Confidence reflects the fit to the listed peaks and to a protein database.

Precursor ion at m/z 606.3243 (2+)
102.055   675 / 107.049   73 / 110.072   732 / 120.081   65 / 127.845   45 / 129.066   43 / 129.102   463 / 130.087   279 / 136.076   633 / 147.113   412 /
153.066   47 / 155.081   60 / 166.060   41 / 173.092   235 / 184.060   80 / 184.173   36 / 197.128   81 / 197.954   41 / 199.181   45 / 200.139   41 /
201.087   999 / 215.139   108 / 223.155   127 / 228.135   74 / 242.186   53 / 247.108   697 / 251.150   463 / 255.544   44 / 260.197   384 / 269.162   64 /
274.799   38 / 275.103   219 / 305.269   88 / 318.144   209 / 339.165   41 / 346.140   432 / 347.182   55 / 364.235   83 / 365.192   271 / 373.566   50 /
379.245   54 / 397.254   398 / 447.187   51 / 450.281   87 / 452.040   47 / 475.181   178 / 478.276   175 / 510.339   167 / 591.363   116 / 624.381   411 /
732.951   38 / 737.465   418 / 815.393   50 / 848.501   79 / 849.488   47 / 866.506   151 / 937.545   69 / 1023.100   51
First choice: (-17.03)-QYAEINLHLK
Assignment confidence: 99%
Also possible: n/a
Modified residues: cyclisation to pyroglutamate on the N-terminus; Molecular formula: C56H86N14O16; Explained intensity: 87%; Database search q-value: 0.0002; Protein match: Ribosome hibernation promoting factor (hpf, P28613); Position in protein: 53-62; Protein's organism: Cupriavidus necator; Neutral mass: 1210.634 Da; Residues the ladder does not order: Q1-Y2
Fragment annotation:
102.055   675 = E immonium / 107.049   73 = none / 110.072   732 = H immonium / 120.081   65 = none / 127.845   45 = none / 129.066   43 = none / 129.102   463 = y1-H2O / 130.087   279 = y1-NH3 / 136.076   633 = Y immonium / 147.113   412 = y1 /
153.066   47 = none / 155.081   60 = none / 166.060   41 = none / 173.092   235 = int AE-CO / 184.060   80 = none / 184.173   36 = none / 197.128   81 = none / 197.954   41 = none / 199.181   45 = none / 200.139   41 = int IN-CO /
201.087   999 = int AE / 215.139   108 = none / 223.155   127 = int LH-CO / 228.135   74 = int IN / 242.186   53 = y2-H2O / 247.108   697 = a2 / 251.150   463 = int LH / 255.544   44 = none / 260.197   384 = y2 / 269.162   64 = none /
274.799   38 = none / 275.103   219 = b2 / 305.269   88 = none / 318.144   209 = a3 / 339.165   41 = none / 346.140   432 = b3 / 347.182   55 = none / 364.235   83 = int LHL / 365.192   271 = int NLH / 373.566   50 = none /
379.245   54 = y3-H2O / 397.254   398 = y3 / 447.187   51 = a4 / 450.281   87 = none / 452.040   47 = none / 475.181   178 = b4 / 478.276   175 = int INLH / 510.339   167 = y4 / 591.363   116 = none / 624.381   411 = y5 /
732.951   38 = none / 737.465   418 = y6 / 815.393   50 = b7 / 848.501   79 = y7-H2O / 849.488   47 = y7-NH3 / 866.506   151 = y7 / 937.545   69 = y8 / 1023.100   51 = none

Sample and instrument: The sample comes from Cupriavidus necator H16. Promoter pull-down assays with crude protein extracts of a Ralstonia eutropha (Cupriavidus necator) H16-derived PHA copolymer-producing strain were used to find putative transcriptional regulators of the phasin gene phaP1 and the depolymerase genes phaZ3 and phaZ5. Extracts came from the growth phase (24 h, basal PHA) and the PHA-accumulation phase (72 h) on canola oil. Proteolysis was carried out with trypsin. For these measurements the instrument was Q Exactive HF. Fragment m/z values are singly charged equivalents where a charge could be assigned, and as recorded otherwise.